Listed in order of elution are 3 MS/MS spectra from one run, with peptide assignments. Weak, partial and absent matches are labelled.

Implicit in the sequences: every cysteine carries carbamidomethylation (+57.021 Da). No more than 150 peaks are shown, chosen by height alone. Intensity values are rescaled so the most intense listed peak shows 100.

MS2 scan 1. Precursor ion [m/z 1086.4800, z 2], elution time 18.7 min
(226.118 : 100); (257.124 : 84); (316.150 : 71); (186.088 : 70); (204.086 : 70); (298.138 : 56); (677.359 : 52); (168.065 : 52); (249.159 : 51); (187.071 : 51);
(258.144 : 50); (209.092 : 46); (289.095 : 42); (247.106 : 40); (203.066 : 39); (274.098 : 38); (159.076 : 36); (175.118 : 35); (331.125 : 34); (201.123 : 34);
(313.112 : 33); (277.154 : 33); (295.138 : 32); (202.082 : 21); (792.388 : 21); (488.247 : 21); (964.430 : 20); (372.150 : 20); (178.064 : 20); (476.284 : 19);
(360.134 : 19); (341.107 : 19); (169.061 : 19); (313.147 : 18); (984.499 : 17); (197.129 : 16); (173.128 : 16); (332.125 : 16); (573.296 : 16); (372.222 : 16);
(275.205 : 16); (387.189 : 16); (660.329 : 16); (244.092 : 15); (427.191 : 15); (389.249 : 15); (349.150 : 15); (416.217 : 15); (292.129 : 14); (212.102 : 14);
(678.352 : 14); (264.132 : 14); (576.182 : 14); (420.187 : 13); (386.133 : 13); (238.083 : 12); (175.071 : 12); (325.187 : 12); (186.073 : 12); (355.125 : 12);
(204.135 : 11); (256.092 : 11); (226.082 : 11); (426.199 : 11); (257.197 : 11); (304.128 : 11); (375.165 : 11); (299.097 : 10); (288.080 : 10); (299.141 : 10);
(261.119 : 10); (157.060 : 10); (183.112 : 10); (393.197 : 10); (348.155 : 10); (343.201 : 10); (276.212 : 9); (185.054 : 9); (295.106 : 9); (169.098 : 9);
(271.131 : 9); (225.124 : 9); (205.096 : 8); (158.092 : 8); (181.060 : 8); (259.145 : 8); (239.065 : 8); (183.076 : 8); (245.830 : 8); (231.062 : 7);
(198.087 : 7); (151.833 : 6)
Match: LSDAGQYLCQAGDDSNSNKK selected as M+1
ID confidence: 0.55
Also possible: LSDAGQYLCQ[Deamidated]AGDDSNSNKK (prob. 0.15); LSDAGQ[Deamidated]YLCQAGDDSNSNKK (prob. 0.15)
Source protein: Polymeric immunoglobulin receptor (PIGR, P01833)
Protein positions: 212-231
Fragment ions for the leading candidate: int AGQ at 257.124, b3 at 316.150, b3-H2O at 298.138, y6 at 677.359, int SDAG at 331.125, b2 at 201.123, y7 at 792.388, y9 at 964.430, int DAGQ at 372.150, y4 at 476.284, int CQA at 360.134, a2 at 173.128, int SDAG+i at 332.125, y5-NH3 at 573.296, y3-NH3 at 372.222, y2 at 275.205, b4 at 387.189, y6-NH3 at 660.329, int DAG at 244.092, y3 at 389.249, int GQY at 349.150, int AGQY at 420.187, b5-H2O at 426.199, y2-H2O at 257.197, int GDD at 288.080, b3-H2O+i at 299.141, b2-H2O at 183.112

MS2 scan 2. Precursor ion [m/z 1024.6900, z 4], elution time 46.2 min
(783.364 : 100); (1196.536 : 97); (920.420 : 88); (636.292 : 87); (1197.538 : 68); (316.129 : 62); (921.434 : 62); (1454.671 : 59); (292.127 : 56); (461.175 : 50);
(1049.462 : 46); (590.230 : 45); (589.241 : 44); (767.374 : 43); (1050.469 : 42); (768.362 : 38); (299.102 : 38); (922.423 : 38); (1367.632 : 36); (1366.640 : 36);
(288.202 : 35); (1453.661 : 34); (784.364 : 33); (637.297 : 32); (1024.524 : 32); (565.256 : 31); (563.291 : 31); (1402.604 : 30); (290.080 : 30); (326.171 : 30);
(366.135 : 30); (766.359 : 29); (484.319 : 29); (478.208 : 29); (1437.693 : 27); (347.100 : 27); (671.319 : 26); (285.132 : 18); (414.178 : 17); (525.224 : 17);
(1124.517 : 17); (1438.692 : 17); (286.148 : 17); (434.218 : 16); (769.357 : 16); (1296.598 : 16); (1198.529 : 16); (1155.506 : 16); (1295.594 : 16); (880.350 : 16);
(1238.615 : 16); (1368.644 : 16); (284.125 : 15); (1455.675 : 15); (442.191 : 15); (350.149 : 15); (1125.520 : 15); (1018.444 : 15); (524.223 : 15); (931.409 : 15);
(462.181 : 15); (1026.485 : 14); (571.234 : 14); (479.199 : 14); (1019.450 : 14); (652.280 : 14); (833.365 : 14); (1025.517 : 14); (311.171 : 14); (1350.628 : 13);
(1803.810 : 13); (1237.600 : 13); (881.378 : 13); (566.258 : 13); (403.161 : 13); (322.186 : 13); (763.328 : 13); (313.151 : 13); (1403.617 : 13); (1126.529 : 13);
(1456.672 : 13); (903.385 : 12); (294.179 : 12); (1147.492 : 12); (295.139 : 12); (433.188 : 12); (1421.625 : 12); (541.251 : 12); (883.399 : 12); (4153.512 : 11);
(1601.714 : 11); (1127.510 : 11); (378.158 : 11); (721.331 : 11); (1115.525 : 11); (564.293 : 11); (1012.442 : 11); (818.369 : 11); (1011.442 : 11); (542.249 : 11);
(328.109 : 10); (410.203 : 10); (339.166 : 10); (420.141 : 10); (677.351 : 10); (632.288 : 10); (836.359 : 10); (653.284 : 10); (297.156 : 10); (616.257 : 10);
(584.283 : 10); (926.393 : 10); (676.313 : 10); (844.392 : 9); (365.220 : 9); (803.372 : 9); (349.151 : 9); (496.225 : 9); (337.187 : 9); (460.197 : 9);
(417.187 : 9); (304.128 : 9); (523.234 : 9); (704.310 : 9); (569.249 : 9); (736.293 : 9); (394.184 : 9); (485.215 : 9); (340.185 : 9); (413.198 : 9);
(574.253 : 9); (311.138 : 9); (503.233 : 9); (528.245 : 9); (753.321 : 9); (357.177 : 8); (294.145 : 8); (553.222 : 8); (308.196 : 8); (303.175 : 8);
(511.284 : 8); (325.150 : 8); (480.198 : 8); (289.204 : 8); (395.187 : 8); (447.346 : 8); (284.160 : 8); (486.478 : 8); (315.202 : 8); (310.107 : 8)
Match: QYWEYQFQHQPSQEECEGSSLSAVFEHFAMMQR selected as M+1
ID confidence: 0.80
Also possible: anything else (prob. 0.20)
Fragment ions: y6 at 783.364, y9 at 1196.536, y7 at 920.420, y5 at 636.292, y9+i at 1197.538, y12+i at 1454.671, b2 at 292.127, b3-NH3 at 461.175, y8 at 1049.462, b4-NH3 at 590.230, b4-H2O at 589.241, y8+i at 1050.469, y11 at 1366.640, y12 at 1453.661, y6+i at 784.364, y5+i at 637.297, y4 at 565.256, b3 at 478.208, int CEG at 347.100, int FEH at 414.178, y8^2 at 525.224, y2-NH3 at 286.148, y3 at 434.218, y10+i at 1296.598, b8-H2O at 1155.506, y10 at 1295.594, b6-H2O at 880.350, y12+2i at 1455.675, int PSQE at 442.191, b14-H2O^2 at 931.409, int AMMQ at 462.181, int PSQEE at 571.234, y4+i at 566.258, int QPS at 313.151, y12+3i at 1456.672, y7-NH3 at 903.385, int QPS-H2O at 295.139, int QFQH at 541.251, b3-H2O at 460.197, y3-NH3 at 417.187, int QHQ at 394.184, int EHFA at 485.215, y2 at 303.175

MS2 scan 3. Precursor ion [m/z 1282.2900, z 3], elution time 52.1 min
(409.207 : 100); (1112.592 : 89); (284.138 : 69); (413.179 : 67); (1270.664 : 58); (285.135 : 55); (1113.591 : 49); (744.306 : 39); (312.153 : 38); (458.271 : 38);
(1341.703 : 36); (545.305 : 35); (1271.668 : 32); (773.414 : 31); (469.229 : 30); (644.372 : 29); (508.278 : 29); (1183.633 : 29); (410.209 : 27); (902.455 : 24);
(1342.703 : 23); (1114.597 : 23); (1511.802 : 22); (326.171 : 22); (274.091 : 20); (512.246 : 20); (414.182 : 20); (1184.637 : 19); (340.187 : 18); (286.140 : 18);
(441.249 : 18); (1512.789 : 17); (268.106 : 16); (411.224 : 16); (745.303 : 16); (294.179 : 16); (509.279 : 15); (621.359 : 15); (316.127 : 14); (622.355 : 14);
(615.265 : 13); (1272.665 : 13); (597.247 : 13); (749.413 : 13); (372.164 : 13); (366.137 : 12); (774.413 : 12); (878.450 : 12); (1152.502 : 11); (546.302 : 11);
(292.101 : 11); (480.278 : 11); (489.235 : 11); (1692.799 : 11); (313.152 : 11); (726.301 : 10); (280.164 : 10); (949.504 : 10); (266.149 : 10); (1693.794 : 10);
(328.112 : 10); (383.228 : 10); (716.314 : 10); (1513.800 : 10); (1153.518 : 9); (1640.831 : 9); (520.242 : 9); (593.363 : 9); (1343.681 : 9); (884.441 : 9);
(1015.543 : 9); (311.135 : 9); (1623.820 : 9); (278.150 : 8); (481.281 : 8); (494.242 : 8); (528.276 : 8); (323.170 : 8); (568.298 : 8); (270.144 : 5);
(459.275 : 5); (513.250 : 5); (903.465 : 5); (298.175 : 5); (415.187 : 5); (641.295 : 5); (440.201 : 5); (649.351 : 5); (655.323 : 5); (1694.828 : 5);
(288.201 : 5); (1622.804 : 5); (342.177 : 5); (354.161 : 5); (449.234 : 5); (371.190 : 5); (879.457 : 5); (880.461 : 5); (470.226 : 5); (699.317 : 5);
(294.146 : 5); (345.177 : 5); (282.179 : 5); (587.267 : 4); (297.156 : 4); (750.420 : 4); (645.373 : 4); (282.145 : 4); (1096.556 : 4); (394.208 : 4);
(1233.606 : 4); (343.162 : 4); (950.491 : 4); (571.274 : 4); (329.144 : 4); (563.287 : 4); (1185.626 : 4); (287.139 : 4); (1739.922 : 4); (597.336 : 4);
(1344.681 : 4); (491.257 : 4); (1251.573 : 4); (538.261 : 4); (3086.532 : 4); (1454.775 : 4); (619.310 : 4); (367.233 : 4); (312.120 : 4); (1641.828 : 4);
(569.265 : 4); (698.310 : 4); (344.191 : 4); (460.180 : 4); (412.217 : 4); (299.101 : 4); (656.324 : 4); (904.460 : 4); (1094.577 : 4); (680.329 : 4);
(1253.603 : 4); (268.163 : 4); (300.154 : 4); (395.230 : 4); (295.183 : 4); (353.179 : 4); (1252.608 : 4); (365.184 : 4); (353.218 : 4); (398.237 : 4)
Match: FHSGWEPPVDVLQEAPWEVEGLASAPIEEVSPVSR selected as M+1
ID confidence: 0.65
Also possible: FHSGWEPPVDVLQ[Deamidated]EAPWEVEGLASAPIEEVSPVSR (prob. 0.25)
Source protein: Epidermal growth factor receptor kinase substrate 8-like protein 2 (EPS8L2, Q9H6S3)
Protein positions: 419-453
Fragment ions for the leading candidate: int PPVD at 409.207, y10 at 1112.592, int PW at 284.138, int WEP at 413.179, y12 at 1270.664, b2 at 285.135, y10+i at 1113.591, b6 at 744.306, int PVD at 312.153, y4 at 458.271, y13 at 1341.703, y5 at 545.305, y12+i at 1271.668, y7 at 773.414, int PIEE at 469.229, y6 at 644.372, y9^2 at 508.278, y11 at 1183.633, int PPVD+i at 410.209, y8 at 902.455, y13+i at 1342.703, y10+2i at 1114.597, y15 at 1511.802, int PWEV at 512.246, int WEP+i at 414.182, y11+i at 1184.637, int PIE at 340.187, int VEG at 286.140, y4-NH3 at 441.249, int PVDV at 411.224, b6+i at 745.303, int PPV at 294.179, int PPVDVL at 621.359, int WE at 316.127, b5 at 615.265, y12+2i at 1272.665, b5-H2O at 597.247, b3 at 372.164, y7+i at 774.413, b10 at 1152.502, b15 at 1692.799, b6-H2O at 726.301, b15+i at 1693.794, int VSPV at 383.228, a6 at 716.314, y16 at 1640.831, y8-H2O at 884.441, y9 at 1015.543, int QEA-H2O at 311.135, y16-NH3 at 1623.820, y5-NH3 at 528.276, int PIEEV at 568.298, y4+i at 459.275, int PWEV+i at 513.250, y8+i at 903.465, int WEP+2i at 415.187, int PWEVE at 641.295, b3-H2O at 354.161, int LQE at 371.190, int PWEVEG+i at 699.317, int API at 282.179, a5 at 587.267, y6+i at 645.373, int EGL-H2O at 282.145, int QEA at 329.144, y17 at 1739.922, b11 at 1251.573, y14 at 1454.775, y16+i at 1641.828, int PWEVEG at 698.310, y3-NH3 at 344.191, int SGWE at 460.180, y10-H2O at 1094.577, int EGL at 300.154, int PPV+i at 295.183, int LQE-H2O at 353.179

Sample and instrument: Taxon: Homo sapiens. Recorded for this sample: material: urinary exosomes. Enzyme used for proteolysis: trypsin. Method used for fragmentation: HCD.